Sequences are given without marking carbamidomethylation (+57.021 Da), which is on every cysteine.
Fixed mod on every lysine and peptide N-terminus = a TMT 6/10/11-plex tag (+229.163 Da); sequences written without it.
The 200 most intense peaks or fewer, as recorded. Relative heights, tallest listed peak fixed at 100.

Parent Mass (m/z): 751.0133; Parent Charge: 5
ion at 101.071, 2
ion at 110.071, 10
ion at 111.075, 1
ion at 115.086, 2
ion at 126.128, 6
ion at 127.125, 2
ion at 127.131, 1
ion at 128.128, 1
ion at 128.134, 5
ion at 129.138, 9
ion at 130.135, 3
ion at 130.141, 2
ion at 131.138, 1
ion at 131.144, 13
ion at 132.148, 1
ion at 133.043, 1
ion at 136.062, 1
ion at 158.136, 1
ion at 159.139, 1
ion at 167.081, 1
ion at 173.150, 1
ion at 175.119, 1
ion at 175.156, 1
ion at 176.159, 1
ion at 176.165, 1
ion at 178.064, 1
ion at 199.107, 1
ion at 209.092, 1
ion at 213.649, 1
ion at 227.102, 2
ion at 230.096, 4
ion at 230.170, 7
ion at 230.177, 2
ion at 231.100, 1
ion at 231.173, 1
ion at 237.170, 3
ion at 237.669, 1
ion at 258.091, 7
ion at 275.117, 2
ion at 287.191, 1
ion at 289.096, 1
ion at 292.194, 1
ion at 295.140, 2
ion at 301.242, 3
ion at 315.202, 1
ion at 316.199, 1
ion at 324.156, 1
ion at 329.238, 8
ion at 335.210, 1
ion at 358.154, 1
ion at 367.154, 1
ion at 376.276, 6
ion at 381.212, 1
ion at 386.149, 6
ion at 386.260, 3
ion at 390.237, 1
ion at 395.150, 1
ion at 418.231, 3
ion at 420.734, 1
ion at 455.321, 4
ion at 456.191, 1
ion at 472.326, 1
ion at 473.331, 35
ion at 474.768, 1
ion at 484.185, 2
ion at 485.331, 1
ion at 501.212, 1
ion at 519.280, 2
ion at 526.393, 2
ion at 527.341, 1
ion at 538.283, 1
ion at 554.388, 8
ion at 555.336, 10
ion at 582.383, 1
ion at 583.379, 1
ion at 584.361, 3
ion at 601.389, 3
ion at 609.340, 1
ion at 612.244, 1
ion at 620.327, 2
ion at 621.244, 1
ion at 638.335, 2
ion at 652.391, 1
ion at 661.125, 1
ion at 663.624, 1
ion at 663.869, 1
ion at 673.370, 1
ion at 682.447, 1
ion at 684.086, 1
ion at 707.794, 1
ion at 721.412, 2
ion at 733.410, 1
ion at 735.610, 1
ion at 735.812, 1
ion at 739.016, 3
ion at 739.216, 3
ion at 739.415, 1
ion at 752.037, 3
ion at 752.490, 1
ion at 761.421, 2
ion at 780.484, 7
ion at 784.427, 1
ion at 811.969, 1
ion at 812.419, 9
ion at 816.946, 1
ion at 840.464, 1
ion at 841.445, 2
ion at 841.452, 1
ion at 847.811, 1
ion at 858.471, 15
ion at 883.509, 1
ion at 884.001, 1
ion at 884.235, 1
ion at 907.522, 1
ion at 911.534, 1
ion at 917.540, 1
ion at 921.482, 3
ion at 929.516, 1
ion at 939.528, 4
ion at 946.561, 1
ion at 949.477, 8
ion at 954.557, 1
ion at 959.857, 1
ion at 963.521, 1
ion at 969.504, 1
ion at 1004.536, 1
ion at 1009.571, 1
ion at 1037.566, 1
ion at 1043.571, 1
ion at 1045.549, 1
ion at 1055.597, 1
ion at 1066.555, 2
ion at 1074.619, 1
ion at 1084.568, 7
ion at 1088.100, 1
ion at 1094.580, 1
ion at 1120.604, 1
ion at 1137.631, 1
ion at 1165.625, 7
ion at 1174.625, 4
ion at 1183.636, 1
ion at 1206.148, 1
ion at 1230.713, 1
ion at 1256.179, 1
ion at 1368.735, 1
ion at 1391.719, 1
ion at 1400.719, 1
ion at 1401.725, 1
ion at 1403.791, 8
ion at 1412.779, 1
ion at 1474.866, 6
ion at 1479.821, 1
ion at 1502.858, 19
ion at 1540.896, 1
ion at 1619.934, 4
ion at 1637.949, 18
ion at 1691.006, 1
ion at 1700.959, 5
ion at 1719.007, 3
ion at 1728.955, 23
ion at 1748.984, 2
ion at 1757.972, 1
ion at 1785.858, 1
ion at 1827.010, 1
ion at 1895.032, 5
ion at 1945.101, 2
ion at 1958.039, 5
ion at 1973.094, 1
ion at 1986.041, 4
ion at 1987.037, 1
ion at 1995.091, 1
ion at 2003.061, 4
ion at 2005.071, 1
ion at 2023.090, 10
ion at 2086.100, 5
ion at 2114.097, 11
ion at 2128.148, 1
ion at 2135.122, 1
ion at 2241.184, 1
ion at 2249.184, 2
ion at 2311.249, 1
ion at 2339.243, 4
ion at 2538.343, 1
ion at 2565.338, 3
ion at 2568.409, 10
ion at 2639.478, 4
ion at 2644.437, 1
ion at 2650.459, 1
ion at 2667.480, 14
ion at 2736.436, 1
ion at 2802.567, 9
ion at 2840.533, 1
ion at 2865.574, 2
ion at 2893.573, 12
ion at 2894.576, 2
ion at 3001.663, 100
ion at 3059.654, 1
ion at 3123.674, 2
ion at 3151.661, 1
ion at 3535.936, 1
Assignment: VPEPCHPKVPEPCQPKVPEPCQPK
Estimated probability: 99%
PTMs: only the fixed ones | Calculated mass: 3750.0231 Da | Mass error: +1.9 ppm | Share of listed intensity explained: 68% | Bonds covered: 19 of 23 | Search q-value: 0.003 | Taxon: Homo sapiens | Observed mass: 3750.030 Da
Annotated peaks:
imm. Q: 101.071
imm. H: 110.071
imm. H isotope: 111.075
tag reporter: 126.128
tag reporter: 127.125
tag reporter: 127.131
tag reporter: 128.128
tag reporter: 128.134
tag reporter: 129.138
tag reporter: 130.135
tag reporter: 130.141
tag reporter: 131.138
tag reporter: 131.144
tag reporter isotope: 132.148
imm. C(cam): 133.043
int. PE-CO: 199.107
int. PE-H2O: 209.092
int. PE: 227.102
int. PC-CO: 230.096
cleaved tag: 230.170
int. PC-CO isotope: 231.100
cleaved tag isotope: 231.173
y(2)++: 237.170
y(2)++ isotope: 237.669
int. PC: 258.091
int. CQ: 289.096
a(1): 301.242
int. PEP: 324.156
b(1): 329.238
y(1): 376.276
y(4)++: 381.212
int. PCQ: 386.149
int. PCH: 395.150
y(2)-H2O: 455.321
y(2): 473.331
int. PEPC: 484.185
a(3): 527.341
int. PKV: 554.388
b(3): 555.336
y(3)-H2O: 583.379
y(3)-NH3: 584.361
y(3): 601.389
b(12)+++: 609.340
int. PEPCQ: 612.244
int. PEPCH: 621.244
b(4): 652.391
int. QPKV: 682.447
y(4): 761.421
int. PKVPE: 780.484
a(5): 784.427
b(5): 812.419
int. PCQPK: 840.464
y(5)-NH3: 841.445
y(5): 858.471
y(11)++: 883.509
a(6): 921.482
int. PCQPKV: 939.528
b(6): 949.477
y(12)++: 963.521
y(6)-H2O: 969.504
y(7)-H2O: 1066.555
y(7): 1084.568
y(8)-H2O: 1165.625
y(16)++: 1174.625
y(8): 1183.636
b(8): 1403.791
a(9): 1474.866
b(9): 1502.858
y(9): 1540.896
y(10)-H2O: 1619.934
y(10): 1637.949
a(11): 1700.959
b(11): 1728.955
y(11)-NH3: 1748.984
a(13): 1958.039
b(13): 1986.041
b(13) isotope: 1987.037
y(13)-H2O: 2005.071
y(13): 2023.090
a(14): 2086.100
b(14): 2114.097
y(14)-NH3: 2135.122
y(15): 2249.184
b(16): 2568.409
a(17): 2639.478
b(17)-NH3: 2650.459
b(17): 2667.480
y(18): 2802.567
a(19): 2865.574
b(19): 2893.573
b(19) isotope: 2894.576

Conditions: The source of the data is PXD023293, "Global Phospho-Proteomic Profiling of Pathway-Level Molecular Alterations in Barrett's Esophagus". Sample from Homo sapiens. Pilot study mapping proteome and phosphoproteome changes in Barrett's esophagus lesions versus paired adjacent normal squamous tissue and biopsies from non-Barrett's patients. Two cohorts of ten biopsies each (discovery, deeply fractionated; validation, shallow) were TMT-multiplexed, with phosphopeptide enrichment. Sample conditions: material: esophageal biopsy; multiplexed: Barrett's esophagus, paired adjacent normal and non-Barrett's control biopsies. enzyme=trypsin. Instrument: Q Exactive HF-X. Multiply charged fragments may be listed at their singly charged m/z, since the data were charge-deconvoluted.